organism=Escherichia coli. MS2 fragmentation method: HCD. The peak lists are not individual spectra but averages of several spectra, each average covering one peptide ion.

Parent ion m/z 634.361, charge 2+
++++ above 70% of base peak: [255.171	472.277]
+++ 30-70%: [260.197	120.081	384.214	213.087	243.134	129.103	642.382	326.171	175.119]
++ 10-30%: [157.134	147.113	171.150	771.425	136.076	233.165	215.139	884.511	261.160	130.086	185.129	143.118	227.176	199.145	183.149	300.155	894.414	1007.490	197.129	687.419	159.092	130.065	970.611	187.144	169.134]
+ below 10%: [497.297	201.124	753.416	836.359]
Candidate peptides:
* (fo)-ILEIEGLPDLK - 0.99
Modifications: formylation on the N-terminus; Calculated mass: 1266.7071 Da; Share of listed intensity explained: 62%; Source protein: Aconitate hydratase B (acnB, P36683); Position in protein: 578-588
Marked peaks: y1-H2O+ at 129.103, y1-NH3+ at 130.086, y1+ at 147.113, internal PD at 213.087, internal LE-CO at 215.139, a2+ at 227.176, internal LE at 243.134, b2+ at 255.171, y2+ at 260.197, internal IEG at 300.155, internal LPD at 326.171, b3+ at 384.214, y4+ at 472.277, b4+ at 497.297, y6+ at 642.382, y7-H2O+ at 753.416, y7+ at 771.425, y8+ at 884.511